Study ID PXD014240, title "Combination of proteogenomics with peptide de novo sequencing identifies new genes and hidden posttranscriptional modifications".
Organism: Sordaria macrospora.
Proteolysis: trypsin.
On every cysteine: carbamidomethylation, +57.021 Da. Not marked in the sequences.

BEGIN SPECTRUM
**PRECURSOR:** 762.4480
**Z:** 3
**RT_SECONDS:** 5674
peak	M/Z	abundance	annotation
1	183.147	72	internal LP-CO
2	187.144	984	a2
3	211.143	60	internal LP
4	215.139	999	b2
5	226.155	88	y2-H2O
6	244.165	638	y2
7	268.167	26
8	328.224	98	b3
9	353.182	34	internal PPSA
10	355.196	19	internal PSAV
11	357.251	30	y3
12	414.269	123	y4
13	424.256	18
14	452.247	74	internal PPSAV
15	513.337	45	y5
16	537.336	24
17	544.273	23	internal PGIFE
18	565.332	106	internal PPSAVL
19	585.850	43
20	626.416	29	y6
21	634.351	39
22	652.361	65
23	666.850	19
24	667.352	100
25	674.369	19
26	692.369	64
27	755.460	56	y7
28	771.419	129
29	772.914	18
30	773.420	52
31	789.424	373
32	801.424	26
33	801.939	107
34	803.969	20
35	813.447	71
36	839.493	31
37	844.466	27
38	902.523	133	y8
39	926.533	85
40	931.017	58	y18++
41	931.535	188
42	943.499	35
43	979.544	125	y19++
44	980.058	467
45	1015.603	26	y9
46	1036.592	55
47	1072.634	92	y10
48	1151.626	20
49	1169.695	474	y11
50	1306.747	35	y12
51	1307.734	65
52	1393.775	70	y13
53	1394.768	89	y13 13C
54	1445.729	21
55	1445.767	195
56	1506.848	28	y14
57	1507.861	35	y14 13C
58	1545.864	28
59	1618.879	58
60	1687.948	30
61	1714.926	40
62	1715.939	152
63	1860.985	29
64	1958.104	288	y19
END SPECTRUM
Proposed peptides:
* TLLPPSAVLSHPGIFELVGLPK (99%)
Modifications: none | Monoisotopic mass: 2284.3195 Da | Error: +1.2 ppm | Intensity explained: 64% | Cleavages seen: 16 of 21 | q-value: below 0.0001 | From protein: E3 ubiquitin-protein ligase (SMACR_02955, A0A8S8ZUU7) | Taxon: Sordaria macrospora | Neutral mass: 2284.322 Da